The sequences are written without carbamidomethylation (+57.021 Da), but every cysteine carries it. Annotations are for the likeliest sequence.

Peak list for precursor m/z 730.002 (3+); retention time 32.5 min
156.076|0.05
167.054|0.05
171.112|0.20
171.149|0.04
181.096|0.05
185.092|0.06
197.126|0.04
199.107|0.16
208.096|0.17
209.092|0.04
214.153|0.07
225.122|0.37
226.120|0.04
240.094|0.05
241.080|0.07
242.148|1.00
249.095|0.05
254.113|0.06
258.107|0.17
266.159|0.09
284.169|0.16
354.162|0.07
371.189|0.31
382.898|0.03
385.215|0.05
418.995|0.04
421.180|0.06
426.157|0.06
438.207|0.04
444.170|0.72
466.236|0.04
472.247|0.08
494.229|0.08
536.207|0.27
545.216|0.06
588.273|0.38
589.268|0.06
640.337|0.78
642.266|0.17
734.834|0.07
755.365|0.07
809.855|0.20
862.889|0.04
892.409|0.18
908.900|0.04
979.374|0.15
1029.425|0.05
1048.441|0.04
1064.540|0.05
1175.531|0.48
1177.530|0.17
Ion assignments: 284.169: y2 | 385.215: y3 | 472.247: y4 | 640.337: y6 | 755.365: y7 | 892.409: y8 | 1175.531: y11 | 588.273: y11++ | 809.855: y16++ | 908.900: y18++ | 242.148: b2 | 371.189: b3 | 266.159: y2-H2O | 438.207: y8-NH3++ | 225.122: b2-NH3 | 354.162: b3-NH3 | 214.153: a2 | 171.112: internal PT-CO | 181.096: internal PT-H2O | 185.092: internal PS | 199.107: internal PT | 240.094: internal QE-H2O | 258.107: internal QE | 421.180: internal PGEH | 444.170: internal PSSGD | 494.229: internal PASTH | 536.207: internal PGEHD
Putative IDs: {"LQEPTPSSGDPGEHDPASTHK at M+1": 0.90}
Monoisotopic mass: 2185.9876 Da | Share of listed intensity explained: 79% | Cleavages seen: 10 of 20 | Source protein: E3 ubiquitin/ISG15 ligase TRIM25 (TRIM25, Q14258) | Location: 355-375

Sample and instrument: The sample under study is from Homo sapiens. Conditions of this sample: strain: HEK293; material: NOX4 co-immunoprecipitate from cell lysate; treatment: bait: anti-NOX4 antibody; mixed: NOX4 overexpressing versus control HEK293 cells; fraction: gel slice 06. The proteins were cleaved with trypsin. The method of fragmentation was HCD.